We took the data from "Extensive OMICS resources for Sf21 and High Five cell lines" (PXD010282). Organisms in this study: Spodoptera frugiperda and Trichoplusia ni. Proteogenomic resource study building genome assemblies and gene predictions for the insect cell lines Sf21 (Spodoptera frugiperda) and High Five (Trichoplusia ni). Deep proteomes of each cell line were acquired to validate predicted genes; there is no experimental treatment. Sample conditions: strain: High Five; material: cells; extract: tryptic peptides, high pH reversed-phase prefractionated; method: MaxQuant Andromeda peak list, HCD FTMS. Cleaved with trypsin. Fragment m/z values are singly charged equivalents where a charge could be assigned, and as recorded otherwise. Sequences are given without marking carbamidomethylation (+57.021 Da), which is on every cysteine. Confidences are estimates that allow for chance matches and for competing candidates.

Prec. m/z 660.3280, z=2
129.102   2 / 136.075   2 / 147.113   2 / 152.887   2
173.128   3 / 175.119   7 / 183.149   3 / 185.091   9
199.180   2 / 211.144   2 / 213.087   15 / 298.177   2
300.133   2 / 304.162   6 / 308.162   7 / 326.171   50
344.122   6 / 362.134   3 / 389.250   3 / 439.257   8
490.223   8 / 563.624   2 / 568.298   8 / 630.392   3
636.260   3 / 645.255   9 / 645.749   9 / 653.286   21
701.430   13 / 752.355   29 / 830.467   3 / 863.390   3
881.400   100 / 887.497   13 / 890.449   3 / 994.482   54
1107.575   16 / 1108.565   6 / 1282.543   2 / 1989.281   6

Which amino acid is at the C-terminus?
Arginine (R)

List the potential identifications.
1) DPLIEVYGEER [99%]

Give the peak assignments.
* 136.075 = Imm-Y
* 175.119 = y(1)
* 183.149 = int. PL-CO
* 185.091 = a(2)
* 211.144 = int. PL
* 213.087 = b(2)
* 298.177 = a(3)
* 304.162 = y(2)
* 308.162 = b(3)-H2O
* 326.171 = b(3)
* 439.257 = b(4)
* 490.223 = y(4)
* 568.298 = b(5)
* 636.260 = y(5)-NH3
* 653.286 = y(5)
* 752.355 = y(6)
* 863.390 = y(7)-H2O
* 881.400 = y(7)
* 994.482 = y(8)
* 1107.575 = y(9)

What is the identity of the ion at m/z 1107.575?
m/z 1107.575, ion y(9), the last 9 residues (LIEVYGEER), charge 1+.

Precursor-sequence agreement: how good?
By calculation the m/z is 660.3275, which means an error of +0.7 ppm.